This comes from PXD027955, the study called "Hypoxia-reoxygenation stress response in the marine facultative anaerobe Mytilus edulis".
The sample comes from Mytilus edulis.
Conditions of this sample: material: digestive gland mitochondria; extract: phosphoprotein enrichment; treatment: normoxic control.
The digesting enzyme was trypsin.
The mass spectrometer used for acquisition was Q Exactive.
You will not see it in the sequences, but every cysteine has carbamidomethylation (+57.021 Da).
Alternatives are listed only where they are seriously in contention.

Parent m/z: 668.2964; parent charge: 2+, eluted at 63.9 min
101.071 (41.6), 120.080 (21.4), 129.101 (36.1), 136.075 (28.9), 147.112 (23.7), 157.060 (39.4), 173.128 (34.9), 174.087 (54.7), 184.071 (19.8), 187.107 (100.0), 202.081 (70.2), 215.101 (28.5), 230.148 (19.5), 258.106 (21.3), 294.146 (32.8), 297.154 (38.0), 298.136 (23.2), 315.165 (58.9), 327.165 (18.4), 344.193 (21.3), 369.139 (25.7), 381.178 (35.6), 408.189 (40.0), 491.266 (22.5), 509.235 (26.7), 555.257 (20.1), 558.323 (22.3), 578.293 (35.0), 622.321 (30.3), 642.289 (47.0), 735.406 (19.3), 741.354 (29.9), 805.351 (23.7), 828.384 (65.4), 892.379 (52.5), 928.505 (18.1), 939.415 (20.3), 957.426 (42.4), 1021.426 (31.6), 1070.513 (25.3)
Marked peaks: y1 = 147.112; y2 = 294.146; y3 = 408.189; y4 = 555.257; y5 = 642.289; y6 = 805.351; y7 = 892.379; y8 = 1021.426; b2 = 202.081; b3 = 315.165; y1-H2O = 129.101; y2-CH4SO = 230.148; y3-CH4SO = 344.193; y5-CH4SO = 578.293; y6-CH4SO = 741.354; y7-CH4SO = 828.384; y8-CH4SO = 957.426; y9-CH4SO = 1070.513; b2-H2O = 184.071; b3-H2O = 297.154; b3-NH3 = 298.136; a2 = 174.087; imm. F = 120.080; imm. Y = 136.075
Peptide: NSLESYSFNM[Oxidation]K (prob. 99%)
Modified residues: oxidation on M10 | Molecular formula: C57H86N14O21S | Theoretical neutral mass: 1334.5813 Da | Precursor mass error: -2.3 ppm | Share of listed intensity explained: 63% | Bond coverage: 9 of 10 | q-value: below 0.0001 | Precursor neutral mass: 1334.578 Da | Residues the ladder does not order: N1-S2
Looks chimeric with: DVQEQLIQSM[Oxidation]K [z=2] - b2 = 215.101; y3 = 381.178; y4 = 509.235; y5 = 622.321; y6 = 735.406